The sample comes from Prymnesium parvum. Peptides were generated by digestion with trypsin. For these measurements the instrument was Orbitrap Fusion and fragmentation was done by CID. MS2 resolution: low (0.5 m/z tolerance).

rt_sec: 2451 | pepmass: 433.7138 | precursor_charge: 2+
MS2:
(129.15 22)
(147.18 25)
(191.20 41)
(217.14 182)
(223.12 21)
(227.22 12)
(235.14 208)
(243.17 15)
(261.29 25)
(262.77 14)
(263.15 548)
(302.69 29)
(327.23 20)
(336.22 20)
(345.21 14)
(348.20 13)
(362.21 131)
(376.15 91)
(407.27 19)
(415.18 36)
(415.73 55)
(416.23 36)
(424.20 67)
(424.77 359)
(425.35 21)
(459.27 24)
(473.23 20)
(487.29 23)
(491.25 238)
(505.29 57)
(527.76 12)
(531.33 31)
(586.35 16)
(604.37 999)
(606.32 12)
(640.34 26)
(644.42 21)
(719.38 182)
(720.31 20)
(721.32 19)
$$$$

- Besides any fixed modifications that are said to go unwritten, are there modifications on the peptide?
  No.

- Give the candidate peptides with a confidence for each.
  1. FDLETNK [99%]

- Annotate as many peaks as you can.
  y1 +K = 147.18; y2 +N = 261.29; y3 +T = 362.21; y4 +E = 491.25; y5 +L = 604.37; y5^2 = 302.69; y6 +D = 719.38; b2 +FD = 263.15; b3 +L = 376.15; b4 +E = 505.29; b5 +T = 606.32; y1-H2O = 129.15; b4-H2O = 487.29; a2 = 235.14; p-H2O^2 = 424.77

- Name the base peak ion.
  The m/z 604.37 peak is y5, meaning the last 5 residues (LETNK), charge 1+.

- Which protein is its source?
  40S ribosomal protein S4 (AB1Y20_009861, A0AB34K5G3), residues 162 to 168.